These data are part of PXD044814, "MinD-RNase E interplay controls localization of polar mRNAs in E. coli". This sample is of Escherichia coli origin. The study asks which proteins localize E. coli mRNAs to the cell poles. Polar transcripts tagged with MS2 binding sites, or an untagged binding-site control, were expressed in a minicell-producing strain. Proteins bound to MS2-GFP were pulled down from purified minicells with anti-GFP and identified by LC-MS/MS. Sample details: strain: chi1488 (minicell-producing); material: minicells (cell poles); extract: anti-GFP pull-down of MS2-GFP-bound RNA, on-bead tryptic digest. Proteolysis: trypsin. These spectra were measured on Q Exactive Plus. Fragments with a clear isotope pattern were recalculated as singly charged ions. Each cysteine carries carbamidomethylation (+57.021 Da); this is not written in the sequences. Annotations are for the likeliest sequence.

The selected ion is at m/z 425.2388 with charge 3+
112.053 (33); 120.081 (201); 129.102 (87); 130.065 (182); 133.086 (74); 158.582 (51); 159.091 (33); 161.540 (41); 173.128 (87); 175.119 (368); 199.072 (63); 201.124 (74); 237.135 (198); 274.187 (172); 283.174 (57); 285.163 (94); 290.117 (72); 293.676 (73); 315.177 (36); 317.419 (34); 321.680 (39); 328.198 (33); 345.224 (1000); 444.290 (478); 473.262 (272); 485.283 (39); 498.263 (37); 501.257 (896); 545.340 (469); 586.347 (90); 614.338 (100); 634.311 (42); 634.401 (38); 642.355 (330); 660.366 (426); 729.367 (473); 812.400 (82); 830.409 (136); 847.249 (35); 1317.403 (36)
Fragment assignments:
- y3, 345.224
- b4, 501.257
- y4, 444.290
- b6, 729.367
- y5, 545.340
- y6, 660.366
- y1, 175.119
- y6-18, 642.355
- a4, 473.262
- y2, 274.187
- b7, 830.409
- b5, 614.338
- a5, 586.347
- internal TV-28, 173.128
- b7-18, 812.400
- internal TV, 201.124
- y6-18^2+, 321.680
- b3, 315.177
- y3-17, 328.198
- Imm-W, 159.091
Potential peptides:
1) RTGWLDTVAVR, probability 99%
Mass error: +0.6 ppm | Backbone bonds with an ion: 8 of 10 | Organism: Escherichia coli | Neutral mass: 1272.695 Da